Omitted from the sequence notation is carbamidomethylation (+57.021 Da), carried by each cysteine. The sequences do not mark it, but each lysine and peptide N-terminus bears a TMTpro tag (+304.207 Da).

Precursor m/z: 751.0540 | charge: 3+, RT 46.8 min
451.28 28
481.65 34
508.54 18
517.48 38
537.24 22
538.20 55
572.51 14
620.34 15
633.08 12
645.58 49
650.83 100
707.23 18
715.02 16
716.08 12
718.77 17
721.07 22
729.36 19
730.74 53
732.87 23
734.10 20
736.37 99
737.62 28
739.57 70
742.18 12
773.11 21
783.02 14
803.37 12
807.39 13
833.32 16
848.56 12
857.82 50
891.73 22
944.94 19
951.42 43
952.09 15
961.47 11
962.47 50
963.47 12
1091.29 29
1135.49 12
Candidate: TSNSQEPSPQLASSVASTR [0.90]
Mods: only the fixed ones; Mass error: -0.5 ppm; Intensity explained: 23%; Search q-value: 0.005; Protein: Isoform 6 of PDZ and LIM domain protein 5 (PDLIM5, Q96HC4-6); Protein's organism: Homo sapiens; Observed mass: 2250.140 Da; Stretches of unproven order: T1-E6, P7-S8, P9-L11, S14-A16, S17-R19
Ion assignments:
620.34	y6
707.23	y7
650.83	y13²⁺
951.42	b6
1135.49	b8
737.62	b11²⁺
773.11	b12²⁺
944.94	b16²⁺
807.39	b13-H2O²⁺

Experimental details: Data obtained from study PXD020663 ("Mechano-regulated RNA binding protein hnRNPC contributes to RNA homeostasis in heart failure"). Species: Homo sapiens. Protein digestion was performed with trypsin. How were the spectra acquired? On Orbitrap Fusion Lumos, using CID. Low-resolution MS/MS; allow 0.5 m/z on fragment masses.